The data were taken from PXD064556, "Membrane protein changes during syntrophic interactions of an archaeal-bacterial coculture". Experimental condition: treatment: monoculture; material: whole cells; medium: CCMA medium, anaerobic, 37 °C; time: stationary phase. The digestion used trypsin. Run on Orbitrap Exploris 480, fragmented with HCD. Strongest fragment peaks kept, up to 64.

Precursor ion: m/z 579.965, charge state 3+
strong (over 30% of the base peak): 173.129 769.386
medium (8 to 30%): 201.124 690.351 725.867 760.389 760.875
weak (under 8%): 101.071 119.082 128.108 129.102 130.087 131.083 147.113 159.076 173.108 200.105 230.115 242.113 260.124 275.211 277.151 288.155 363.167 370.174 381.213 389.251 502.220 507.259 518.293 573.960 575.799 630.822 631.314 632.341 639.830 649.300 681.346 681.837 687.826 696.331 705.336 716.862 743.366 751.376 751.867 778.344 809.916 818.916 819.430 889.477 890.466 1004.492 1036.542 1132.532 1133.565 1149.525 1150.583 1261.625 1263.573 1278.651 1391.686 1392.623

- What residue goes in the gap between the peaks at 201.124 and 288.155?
  With a residue mass of 87.032, serine (S) matches the gap of 87.031.

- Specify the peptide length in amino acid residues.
  Residue count: 15.

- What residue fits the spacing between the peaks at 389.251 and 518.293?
  Measured gap 129.042 versus residue mass 129.043: a match to glutamate (E).

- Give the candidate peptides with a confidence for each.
  TVSATQNFEKNENKK
Match confidence: secure
Could also be: none

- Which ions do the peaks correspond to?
  101.071 imm(Q) | 129.102 y1-H2O | 130.087 y1-NH3 | 131.083 internal-SA-CO | 147.113 y1 | 159.076 internal-SA | 173.129 a2 | 201.124 b2 | 230.115 internal-TQ | 242.113 internal-SAT-H2O | 260.124 internal-SAT | 275.211 y2 | 288.155 b3 | 389.251 y3 | 518.293 y4 | 573.960 p-H2O^3 | 575.799 y9^2 | 630.822 y10-H2O^2 | 631.314 y10-NH3^2 | 632.341 y5 | 639.830 y10^2 | 681.346 y11-H2O^2 | 681.837 y11-NH3^2 | 690.351 y11^2 | 716.862 y12-H2O^2 | 725.867 y12^2 | 760.389 y13-H2O^2 | 760.875 y13-NH3^2 | 769.386 y13^2 | 809.916 y14-H2O^2 | 818.916 y14^2 | 889.477 y7 | 1036.542 y8 | 1133.565 y9-NH3 | 1150.583 y9 | 1261.625 y10-NH3 | 1278.651 y10

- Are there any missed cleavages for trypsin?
  Cleavage did not occur after K10 and K14; the total is 2.

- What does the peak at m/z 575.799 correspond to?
  m/z 575.799: y9^2, the last 9 residues (NFEKNENKK), charge 2+.